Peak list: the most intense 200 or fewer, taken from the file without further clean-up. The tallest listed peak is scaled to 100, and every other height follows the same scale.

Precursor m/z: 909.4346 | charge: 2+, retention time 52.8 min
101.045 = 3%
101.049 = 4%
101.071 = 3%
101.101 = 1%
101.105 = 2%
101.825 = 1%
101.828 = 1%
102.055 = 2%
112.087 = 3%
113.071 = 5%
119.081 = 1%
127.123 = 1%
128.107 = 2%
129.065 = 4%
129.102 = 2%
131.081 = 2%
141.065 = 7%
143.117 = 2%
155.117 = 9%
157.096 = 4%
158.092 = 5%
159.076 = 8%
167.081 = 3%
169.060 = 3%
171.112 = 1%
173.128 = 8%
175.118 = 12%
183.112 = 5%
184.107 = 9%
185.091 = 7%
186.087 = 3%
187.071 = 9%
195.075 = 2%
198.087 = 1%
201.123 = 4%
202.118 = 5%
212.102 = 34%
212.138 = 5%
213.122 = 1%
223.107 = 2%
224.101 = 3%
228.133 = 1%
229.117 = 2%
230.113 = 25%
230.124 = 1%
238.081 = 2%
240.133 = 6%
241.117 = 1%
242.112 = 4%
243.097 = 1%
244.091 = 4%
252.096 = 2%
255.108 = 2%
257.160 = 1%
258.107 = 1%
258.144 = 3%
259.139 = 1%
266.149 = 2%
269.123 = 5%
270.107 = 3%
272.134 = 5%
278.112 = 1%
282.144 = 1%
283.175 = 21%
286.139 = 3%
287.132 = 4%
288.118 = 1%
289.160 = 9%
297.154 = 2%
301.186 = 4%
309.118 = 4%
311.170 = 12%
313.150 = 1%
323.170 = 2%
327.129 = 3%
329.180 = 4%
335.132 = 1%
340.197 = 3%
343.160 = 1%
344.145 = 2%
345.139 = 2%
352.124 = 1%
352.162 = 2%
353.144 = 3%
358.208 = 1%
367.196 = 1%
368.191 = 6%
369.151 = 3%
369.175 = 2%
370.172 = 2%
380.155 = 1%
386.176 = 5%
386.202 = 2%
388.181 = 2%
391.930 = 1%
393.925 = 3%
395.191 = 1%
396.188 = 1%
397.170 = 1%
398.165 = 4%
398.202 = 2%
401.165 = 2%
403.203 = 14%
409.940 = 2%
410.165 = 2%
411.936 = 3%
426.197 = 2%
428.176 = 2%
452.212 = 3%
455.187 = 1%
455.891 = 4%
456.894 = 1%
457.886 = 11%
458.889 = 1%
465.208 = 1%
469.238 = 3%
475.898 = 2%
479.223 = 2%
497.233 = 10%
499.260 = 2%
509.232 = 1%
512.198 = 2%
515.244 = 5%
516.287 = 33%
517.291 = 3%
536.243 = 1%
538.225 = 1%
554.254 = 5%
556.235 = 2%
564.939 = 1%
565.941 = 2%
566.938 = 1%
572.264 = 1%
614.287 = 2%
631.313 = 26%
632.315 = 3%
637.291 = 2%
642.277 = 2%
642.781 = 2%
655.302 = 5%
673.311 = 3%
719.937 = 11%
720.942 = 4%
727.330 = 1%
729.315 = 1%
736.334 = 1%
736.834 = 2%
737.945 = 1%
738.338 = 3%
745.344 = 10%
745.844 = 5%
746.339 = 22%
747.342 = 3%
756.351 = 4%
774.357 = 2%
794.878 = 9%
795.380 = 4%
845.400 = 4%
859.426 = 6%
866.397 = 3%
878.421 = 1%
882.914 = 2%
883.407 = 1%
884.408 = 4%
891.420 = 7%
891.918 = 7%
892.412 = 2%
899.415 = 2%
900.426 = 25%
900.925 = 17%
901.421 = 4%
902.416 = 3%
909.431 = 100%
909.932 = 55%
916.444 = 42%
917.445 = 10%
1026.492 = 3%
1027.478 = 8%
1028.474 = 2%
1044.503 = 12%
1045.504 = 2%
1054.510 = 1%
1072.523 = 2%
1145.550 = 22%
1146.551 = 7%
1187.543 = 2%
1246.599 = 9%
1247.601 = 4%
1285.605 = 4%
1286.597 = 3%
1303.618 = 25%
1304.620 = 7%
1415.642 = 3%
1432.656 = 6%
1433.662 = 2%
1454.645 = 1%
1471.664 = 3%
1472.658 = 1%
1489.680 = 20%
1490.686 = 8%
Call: AGTVGEGTTQGLDDLNNR, 99%
Calculated monoisotopic mass: 1816.8551 Da; Bond coverage: 16 of 17; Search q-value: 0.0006; From protein: Fructose-bisphosphate aldolase (bma-aldo-1, A0A0H5S7G0); Organism: Brugia malayi; Order not shown by the fragments: A1-G2
Peak identities:
175.12	y1
289.16	y2
403.20	y3
516.29	y4
631.31	y5
746.34	y6
859.43	y7
916.44	y8
1044.50	y9
1145.55	y10
1246.60	y11
1303.62	y12
1432.66	y13
1489.68	y14
745.34	y14^2
794.88	y15^2
845.40	y16^2
129.07	b2
230.11	b3
329.18	b4
386.20	b5
515.24	b6
572.26	b7
673.31	b8
774.36	b9
1072.52	b12
1187.54	b13
158.09	y1-NH3
272.13	y2-NH3
386.18	y3-NH3
499.26	y4-NH3
614.29	y5-NH3
729.32	y6-NH3
899.42	y8-NH3
1026.49	y9-H2O
1027.48	y9-NH3
1285.61	y12-H2O
1471.66	y14-H2O
736.33	y14-H2O^2
736.83	y14-NH3^2
212.10	b3-H2O
311.17	b4-H2O
368.19	b5-H2O
497.23	b6-H2O
554.25	b7-H2O
655.30	b8-H2O
756.35	b9-H2O
884.41	b10-H2O
1054.51	b12-H2O
101.07	a2
202.12	a3
301.19	a4
358.21	a5
900.43	precursor-H2O^2
909.43	precursor^2
129.10	VG-CO internal
131.08	GT-CO internal
141.07	GT-H2O internal
143.12	GL-CO internal
157.10	VG internal
159.08	GT internal
169.06	GE-H2O internal
171.11	GL internal
173.13	TV-CO internal
183.11	TV-H2O internal
186.09	QG internal
187.07	GE internal
201.12	TV internal
228.13	LN internal
229.12	LD internal
240.13	GTV-H2O internal
244.09	GEG internal
258.14	GTV internal
269.12	TQG-H2O internal
270.11	EGT-H2O internal
286.14	VGE internal
287.13	TQG internal
288.12	EGT internal
343.16	DLN internal
344.15	LDD internal
345.14	GEGT internal
388.18	GTTQ internal
401.17	GLDD internal
102.06	imm(E)
112.09	imm(R-NH3)
517.29	y4 isotope
632.32	y5 isotope
745.84	y14^2 isotope
747.34	y6 isotope
795.38	y15^2 isotope
900.93	precursor-H2O^2 isotope
901.42	precursor-H2O^2 2nd isotope
909.93	precursor^2 isotope
917.45	y8 isotope
1028.47	y9-NH3 isotope
1045.50	y9 isotope
1146.55	y10 isotope
1247.60	y11 isotope
1286.60	y12-H2O isotope
1304.62	y12 isotope
1433.66	y13 isotope
1472.66	y14-H2O isotope
1490.69	y14 isotope

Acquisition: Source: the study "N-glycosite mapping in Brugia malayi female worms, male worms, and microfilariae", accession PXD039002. Species: Brugia malayi. Recorded for this sample: material: whole worms; time: adult female; treatment: PNGase F deglycosylation in 18O water; extract: total tryptic peptides (no enrichment). Enzymatic digestion was performed using trypsin. Fragmentation by HCD; spectra measured on Q Exactive.